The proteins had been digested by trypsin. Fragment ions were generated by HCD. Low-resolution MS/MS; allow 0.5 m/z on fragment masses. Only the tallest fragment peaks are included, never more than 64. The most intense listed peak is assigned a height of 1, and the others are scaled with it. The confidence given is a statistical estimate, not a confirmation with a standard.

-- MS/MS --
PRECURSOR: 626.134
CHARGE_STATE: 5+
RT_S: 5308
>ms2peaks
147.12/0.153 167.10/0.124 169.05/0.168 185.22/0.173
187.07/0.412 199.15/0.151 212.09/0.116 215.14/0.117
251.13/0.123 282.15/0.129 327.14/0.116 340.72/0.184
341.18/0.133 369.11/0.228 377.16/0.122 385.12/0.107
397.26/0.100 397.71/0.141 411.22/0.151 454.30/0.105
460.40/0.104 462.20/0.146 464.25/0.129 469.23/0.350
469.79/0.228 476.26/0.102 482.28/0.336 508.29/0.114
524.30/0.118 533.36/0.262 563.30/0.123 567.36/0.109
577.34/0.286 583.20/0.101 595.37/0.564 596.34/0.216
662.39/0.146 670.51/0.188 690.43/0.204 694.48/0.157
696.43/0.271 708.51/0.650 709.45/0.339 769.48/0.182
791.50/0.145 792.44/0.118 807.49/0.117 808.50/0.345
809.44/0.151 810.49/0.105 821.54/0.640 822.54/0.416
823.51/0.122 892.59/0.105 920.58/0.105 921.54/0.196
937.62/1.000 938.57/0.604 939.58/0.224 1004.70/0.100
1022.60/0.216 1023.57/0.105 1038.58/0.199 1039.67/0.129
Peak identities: y1 +K 147.12 | y4 +SLD 462.20 | y5 +A 533.36 | y6 +H 670.51 | y7 +V 769.48 | y9 +PA 937.62 | y9 2+ 469.23 | y10 +T 1038.58 | b4 508.29 | b5 +S 595.37 | b6 +L 708.51 | b7 +L 821.54 | b8 +V 920.58 | b14 2+ 808.50 | b5-H2O 577.34 | b6-H2O 690.43 | a5 567.36 | a8 892.59 | b5 M+1 596.34 | b6 M+1 709.45 | b7 M+1 822.54 | y9 M+1 938.57 | y10 M+1 1039.67
Peptide matches:
1. [Carbamidomethyl]-LLSHSLLVTLAC[Carbamidomethyl]HLPNDFTPAVHASLDK - 0.65
2. LLSH[Carbamidomethyl]SLLVTLAC[Carbamidomethyl]HLPNDFTPAVHASLDK - 0.10
The doubt is over which residue is modified.
Measured neutral mass: 3125.634 Da